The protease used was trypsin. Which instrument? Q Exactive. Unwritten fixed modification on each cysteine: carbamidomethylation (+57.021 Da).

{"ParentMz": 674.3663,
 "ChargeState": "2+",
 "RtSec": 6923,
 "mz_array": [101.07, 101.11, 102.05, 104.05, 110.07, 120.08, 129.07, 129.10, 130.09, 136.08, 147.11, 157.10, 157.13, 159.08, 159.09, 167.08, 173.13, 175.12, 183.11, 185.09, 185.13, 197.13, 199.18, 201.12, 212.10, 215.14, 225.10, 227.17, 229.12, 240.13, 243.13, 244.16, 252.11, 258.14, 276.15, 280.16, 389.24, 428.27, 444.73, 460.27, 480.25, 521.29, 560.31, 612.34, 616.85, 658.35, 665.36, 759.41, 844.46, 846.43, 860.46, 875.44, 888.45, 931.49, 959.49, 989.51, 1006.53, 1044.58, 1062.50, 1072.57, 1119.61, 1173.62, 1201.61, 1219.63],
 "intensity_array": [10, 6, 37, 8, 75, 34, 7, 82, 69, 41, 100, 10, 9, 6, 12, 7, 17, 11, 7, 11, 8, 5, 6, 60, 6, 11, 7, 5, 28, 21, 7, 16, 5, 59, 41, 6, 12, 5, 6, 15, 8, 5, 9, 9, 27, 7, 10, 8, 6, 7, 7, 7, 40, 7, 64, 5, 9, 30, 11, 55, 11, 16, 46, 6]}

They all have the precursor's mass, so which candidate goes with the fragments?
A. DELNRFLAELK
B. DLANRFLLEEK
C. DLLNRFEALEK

C = DLLNRFEALEK.

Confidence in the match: firm, 99%
Ion assignments: 147.11 y1, 276.15 y2, 389.24 y3, 460.27 y4, 1006.53 y8, 1119.61 y9, 560.31 y9++, 616.85 y10++, 229.12 b2, 612.34 b5, 759.41 b6, 888.45 b7, 444.73 b7++, 959.49 b8, 480.25 b8++, 1072.57 b9, 1201.61 b10, 129.10 y1-H2O, 130.09 y1-NH3, 258.14 y2-H2O, 201.12 a2, 860.46 a7, 931.49 a8, 1044.58 a9, 1173.62 a10, 665.36 precursor-H2O++, 157.13 internal AL-CO, 185.13 internal AL, 199.18 internal LL-CO, 215.14 internal LE-CO, 227.17 internal LL, 243.13 internal LE, 101.11 imm K, 102.05 imm E, 120.08 imm F